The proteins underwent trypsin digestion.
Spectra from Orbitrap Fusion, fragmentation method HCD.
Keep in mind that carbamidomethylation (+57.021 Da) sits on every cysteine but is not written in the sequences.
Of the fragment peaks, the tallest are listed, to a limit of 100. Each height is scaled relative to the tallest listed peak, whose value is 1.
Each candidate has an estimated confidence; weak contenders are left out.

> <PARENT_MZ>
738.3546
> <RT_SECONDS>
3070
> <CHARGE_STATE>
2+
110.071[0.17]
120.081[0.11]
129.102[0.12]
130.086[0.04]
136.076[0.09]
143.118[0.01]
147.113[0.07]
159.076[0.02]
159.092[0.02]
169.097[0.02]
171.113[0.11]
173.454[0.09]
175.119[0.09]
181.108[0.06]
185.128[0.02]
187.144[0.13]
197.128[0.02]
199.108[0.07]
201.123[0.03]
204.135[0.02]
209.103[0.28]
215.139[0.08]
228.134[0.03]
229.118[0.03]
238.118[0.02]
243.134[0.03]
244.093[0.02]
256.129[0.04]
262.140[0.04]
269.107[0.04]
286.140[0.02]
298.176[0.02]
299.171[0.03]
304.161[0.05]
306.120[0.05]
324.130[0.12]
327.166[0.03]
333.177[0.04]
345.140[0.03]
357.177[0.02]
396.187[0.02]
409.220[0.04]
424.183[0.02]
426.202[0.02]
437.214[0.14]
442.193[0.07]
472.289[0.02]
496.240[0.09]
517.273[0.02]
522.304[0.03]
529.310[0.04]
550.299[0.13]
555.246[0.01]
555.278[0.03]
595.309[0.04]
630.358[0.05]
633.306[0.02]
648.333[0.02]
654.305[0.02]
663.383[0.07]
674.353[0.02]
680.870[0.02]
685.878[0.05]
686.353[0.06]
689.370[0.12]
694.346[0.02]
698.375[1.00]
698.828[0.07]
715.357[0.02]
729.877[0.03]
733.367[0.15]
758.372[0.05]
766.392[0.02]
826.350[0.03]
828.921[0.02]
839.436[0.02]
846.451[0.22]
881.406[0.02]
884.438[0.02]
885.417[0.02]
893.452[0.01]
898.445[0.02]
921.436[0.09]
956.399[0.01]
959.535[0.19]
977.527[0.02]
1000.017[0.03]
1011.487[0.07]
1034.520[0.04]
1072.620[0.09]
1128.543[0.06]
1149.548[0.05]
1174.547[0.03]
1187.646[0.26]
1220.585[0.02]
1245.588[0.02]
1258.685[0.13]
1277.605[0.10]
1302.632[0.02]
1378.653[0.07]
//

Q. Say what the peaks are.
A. 147.113 = y1 +K | 262.140 = y2 +D | 333.177 = y3 +A | 496.240 = y4 +Y | 595.309 = y5 +V | 758.372 = y6 +Y | 921.436 = y7 +Y | 1034.520 = y8 +I | 1149.548 = y9 +D | 1220.585 = y10 +A | 1277.605 = y11 +G | 1378.653 = y12 +T | 199.108 = b2 +PT | 256.129 = b3 +G | 327.166 = b4 +A | 442.193 = b5 +D | 555.278 = b6 +I | 881.406 = b8 +YY | 129.102 = y1-H2O | 130.086 = y1-NH3 | 238.118 = b3-H2O | 424.183 = b5-H2O | 171.113 = a2 | 228.134 = a3 | 299.171 = a4 | 136.076 = immonium Y

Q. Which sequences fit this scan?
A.
* PTGADIYYVYADK - 0.99